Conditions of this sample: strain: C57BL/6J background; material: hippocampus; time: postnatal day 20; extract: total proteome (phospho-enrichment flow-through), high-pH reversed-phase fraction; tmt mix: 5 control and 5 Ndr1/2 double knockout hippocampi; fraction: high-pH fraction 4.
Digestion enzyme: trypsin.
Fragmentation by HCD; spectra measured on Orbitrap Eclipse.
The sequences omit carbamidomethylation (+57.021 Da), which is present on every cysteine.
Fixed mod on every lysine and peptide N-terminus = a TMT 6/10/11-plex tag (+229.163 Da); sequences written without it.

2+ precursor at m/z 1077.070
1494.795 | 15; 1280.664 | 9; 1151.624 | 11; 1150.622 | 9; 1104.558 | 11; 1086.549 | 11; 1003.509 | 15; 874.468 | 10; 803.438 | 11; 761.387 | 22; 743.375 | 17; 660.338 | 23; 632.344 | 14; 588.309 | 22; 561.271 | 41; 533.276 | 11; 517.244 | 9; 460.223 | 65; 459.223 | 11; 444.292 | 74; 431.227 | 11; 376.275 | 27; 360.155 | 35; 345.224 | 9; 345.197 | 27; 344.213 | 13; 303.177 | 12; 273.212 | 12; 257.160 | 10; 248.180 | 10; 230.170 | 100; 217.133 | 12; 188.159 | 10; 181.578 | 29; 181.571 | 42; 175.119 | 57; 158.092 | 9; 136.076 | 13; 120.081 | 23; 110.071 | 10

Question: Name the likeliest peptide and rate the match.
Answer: DDTVTIETVFPFDVAVR (confident)

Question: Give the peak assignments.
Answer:
mz,ion
230.170,tag ion
444.292,y4
460.223,b2
175.119,y1
561.271,b3
360.155,int PFD
345.197,b1
660.338,b4
120.081,imm(F)
761.387,b5
743.375,b5-H2O
1003.509,b7
632.344,a4
803.438,y7
1086.549,b8-H2O
533.276,a3
1104.558,b8
459.223,int PFDV
1151.624,y10 iso1
257.160,y2-NH3
874.468,b6
1150.622,y10
345.224,y3
158.092,y1-NH3

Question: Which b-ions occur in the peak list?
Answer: b1, b2, b3, b4, b5, b6, b7 and b8.

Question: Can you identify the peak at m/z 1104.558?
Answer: The ion at m/z 1104.558 is b8, corresponding to the first 8 residues (DDTVTIET), charge 1+.